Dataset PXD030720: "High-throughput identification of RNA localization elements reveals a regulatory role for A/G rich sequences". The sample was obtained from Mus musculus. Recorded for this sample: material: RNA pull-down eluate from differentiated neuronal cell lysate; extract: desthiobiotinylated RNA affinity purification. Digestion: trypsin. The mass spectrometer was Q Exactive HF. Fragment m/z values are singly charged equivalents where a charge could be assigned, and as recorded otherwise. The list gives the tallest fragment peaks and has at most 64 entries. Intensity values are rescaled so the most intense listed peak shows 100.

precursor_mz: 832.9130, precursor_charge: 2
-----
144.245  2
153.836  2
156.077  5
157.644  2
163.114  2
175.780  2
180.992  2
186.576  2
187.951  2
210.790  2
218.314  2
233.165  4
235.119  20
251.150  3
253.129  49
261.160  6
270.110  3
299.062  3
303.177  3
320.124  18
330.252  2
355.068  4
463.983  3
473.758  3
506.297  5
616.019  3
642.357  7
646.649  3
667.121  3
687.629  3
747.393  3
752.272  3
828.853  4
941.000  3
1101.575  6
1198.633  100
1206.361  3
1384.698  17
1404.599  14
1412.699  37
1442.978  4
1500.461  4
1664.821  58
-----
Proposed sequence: GDFFPPERPQQLPH
Estimated confidence: leaning
Precursor neutral mass: 1663.811 Da
Explained peaks:
156.077  y1
235.119  y2-H2O
253.129  y2
320.124  b3
1101.575  y9
1198.633  y10
1384.698  a12
1412.699  b12
1664.821  precursor